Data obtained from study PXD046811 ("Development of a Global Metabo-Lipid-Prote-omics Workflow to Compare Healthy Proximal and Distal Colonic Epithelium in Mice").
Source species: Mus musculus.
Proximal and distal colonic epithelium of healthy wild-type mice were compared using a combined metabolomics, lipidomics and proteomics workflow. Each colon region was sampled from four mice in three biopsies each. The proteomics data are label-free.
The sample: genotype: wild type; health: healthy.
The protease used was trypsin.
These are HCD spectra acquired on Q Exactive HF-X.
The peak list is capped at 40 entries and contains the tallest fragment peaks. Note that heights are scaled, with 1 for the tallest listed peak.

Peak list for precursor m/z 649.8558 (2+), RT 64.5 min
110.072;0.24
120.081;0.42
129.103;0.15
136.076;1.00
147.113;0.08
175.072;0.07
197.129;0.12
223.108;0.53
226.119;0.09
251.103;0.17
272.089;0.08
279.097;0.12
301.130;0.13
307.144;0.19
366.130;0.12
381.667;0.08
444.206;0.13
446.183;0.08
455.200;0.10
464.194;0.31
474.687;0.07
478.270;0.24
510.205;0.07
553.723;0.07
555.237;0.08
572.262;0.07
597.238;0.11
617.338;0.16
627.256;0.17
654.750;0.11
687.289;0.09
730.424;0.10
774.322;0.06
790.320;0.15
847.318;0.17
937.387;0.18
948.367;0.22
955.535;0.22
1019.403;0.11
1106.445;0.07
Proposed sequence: LTEPQLGLGSQR (prob. 90%)
Modifications: none; Formula: C55H95N17O19; Precursor error: -1.5 ppm; Backbone bonds with an ion: 3 of 11; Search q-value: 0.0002; Protein match: Stromal interaction molecule 1 (Stim1, P70302); Protein's organism: Mus musculus; Measured neutral mass: 1297.697 Da
Fragment matches:
197.129  b2-H2O
478.270  y9 2+
617.338  y6
730.424  y7
955.535  y9
Another precursor seems to contribute: YYHYYFVSYDSSATC(+57.02)DQHC(+57.02)K (4+), giving y1 147.113, y2 307.144, b3 464.194, y4 572.262, b4 627.256, y5 687.289, b5 790.320, y6 847.318, b6 937.387, y7 948.367, y8 1019.403